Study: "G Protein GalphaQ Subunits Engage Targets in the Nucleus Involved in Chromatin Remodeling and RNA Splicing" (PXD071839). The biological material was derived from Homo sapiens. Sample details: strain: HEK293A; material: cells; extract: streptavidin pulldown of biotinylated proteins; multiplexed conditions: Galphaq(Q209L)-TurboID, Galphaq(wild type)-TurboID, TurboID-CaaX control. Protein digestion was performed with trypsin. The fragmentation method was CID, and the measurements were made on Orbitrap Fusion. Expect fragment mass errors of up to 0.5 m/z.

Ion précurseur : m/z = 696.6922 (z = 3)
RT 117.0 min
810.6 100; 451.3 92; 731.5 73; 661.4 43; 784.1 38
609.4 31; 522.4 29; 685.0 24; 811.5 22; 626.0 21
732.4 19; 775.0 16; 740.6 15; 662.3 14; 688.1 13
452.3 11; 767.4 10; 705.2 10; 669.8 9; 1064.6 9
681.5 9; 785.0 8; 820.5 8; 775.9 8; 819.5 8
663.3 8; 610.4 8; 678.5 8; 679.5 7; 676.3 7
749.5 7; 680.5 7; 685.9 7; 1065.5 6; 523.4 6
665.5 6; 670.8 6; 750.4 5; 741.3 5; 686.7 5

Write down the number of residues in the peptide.
13 residues in total.

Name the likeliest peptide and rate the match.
{"[TMTpro]-QSDDWQWASASAK[TMTpro]": "99%"}

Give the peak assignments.
451.3 y1; 522.4 y2; 609.4 y3; 767.4 y5; 669.8 y9 2+; 1064.6 b6; 626.0 b7 2+; 661.4 b8 2+; 705.2 b9 2+; 740.6 b10 2+; 784.1 b11 2+; 749.5 y5-H2O; 820.5 y6-H2O; 731.5 b10-H2O 2+; 775.0 b11-H2O 2+; 810.6 b12-H2O 2+; 819.5 b12 2+ or y12-H2O 2+; 452.3 y1 isotope; 523.4 y2 isotope; 610.4 y3 isotope; 1065.5 b6 isotope

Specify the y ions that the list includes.
y1, y2, y3, y5 and y9.

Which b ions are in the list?
b6, b7, b8, b9, b10 and b11.

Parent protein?
HAUS augmin-like complex subunit 7 (HAUS7, Q99871), residues 196 to 208.

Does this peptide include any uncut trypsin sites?
The peptide contains none.